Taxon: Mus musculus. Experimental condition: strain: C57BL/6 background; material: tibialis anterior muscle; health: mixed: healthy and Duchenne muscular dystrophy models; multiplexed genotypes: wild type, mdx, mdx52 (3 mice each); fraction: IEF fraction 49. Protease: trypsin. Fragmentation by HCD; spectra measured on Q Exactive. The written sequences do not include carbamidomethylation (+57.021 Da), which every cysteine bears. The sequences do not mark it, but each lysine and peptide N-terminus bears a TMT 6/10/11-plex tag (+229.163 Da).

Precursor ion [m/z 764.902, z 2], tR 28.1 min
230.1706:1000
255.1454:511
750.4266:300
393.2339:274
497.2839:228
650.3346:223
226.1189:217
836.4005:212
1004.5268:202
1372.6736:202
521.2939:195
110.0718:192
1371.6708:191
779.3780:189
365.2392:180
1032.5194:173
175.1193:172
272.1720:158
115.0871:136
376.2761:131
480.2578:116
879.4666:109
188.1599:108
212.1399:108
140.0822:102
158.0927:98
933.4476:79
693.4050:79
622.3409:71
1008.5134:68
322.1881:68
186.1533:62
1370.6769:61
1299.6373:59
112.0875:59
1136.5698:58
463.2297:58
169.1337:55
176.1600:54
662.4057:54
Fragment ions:
175.1193,y1
272.1720,y2
497.2839,y4
693.4050,y6
750.4266,y7
879.4666,y8
1008.5134,y9
1136.5698,y10
393.2339,b1
521.2939,b2
650.3346,b3
779.3780,b4
836.4005,b5
933.4476,b6
1032.5194,b7
158.0927,y1-NH3
255.1454,y2-NH3
480.2578,y4-NH3
365.2392,a1
622.3409,a3
1004.5268,a7
226.1189,internal PQ
112.0875,immonium R-NH3
230.1706,intact tag
Potential peptides:
1. YQEEGPVPQPR | 99%
Formula: C65[13C]4H106N17[15N]O21
Bonds covered: 9 of 10
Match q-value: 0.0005
Observed mass: 1527.789 Da